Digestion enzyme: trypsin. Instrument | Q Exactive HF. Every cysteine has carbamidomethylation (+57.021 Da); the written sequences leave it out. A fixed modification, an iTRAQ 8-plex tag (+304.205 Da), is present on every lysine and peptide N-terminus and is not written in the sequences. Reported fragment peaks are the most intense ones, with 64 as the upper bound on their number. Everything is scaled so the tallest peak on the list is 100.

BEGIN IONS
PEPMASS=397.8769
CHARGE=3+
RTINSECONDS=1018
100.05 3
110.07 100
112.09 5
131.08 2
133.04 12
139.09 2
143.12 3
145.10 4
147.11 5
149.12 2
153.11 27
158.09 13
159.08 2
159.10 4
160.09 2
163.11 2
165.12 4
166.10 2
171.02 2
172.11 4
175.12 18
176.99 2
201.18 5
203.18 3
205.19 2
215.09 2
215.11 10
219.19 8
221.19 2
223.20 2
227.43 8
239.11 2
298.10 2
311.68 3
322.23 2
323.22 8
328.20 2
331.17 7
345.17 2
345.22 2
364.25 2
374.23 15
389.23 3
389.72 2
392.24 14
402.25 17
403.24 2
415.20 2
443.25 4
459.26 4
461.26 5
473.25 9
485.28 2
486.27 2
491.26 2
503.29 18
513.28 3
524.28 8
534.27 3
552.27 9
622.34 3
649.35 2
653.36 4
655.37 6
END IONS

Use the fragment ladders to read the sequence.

Precursor m/z = 397.8769, charge = 3+, neutral mass = 1190.609 Da.

Starting from water plus a proton (19.018), the y series reads from the C-terminus:
y1 175.12: +156.10 = R
y3 345.22: +170.10 = a gap that may be A + V, or G + L/I (this step gives no order)
y4 402.25: +57.03 = G
y5 503.29: +101.04 = T
Taking the last y ion from MH+ leaves 688.33 = residues not identified by this step

b ladder from the N-terminus, baseline proton = 1.007:
b1 392.24: +391.23 = S with the terminal +304.21
b2 552.27: +160.03 = C(+57.02)

The complement of y 503.29 lies 137.06 from b 552.27: H

So far the sequence reads SCHTG<gap 170.10>R, with masses in place of the unread parts.

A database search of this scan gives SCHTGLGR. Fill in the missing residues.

170.10: LG, 170.106 by calculation
Calculated mass 1190.613 Da; observed 1190.609 Da.

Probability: 99%
Matched peaks:
- immonium H, 110.07
- immonium R-NH3, 112.09
- TG-CO internal, 131.08
- immonium C(cam), 133.04
- y1-NH3, 158.09
- TG internal, 159.08
- y1, 175.12
- y2-NH3, 215.11
- HT internal, 239.11
- y6-H2O^2, 311.68
- y3-NH3, 328.20
- b3^2, 345.17
- y3, 345.22
- a1, 364.25
- b1, 392.24
- y4, 402.25
- b5-H2O^2, 415.20
- y5-H2O, 485.28
- y5-NH3, 486.27
- y5, 503.29
- a2, 524.28
- b2-H2O, 534.27
- b2, 552.27
- y6-H2O, 622.34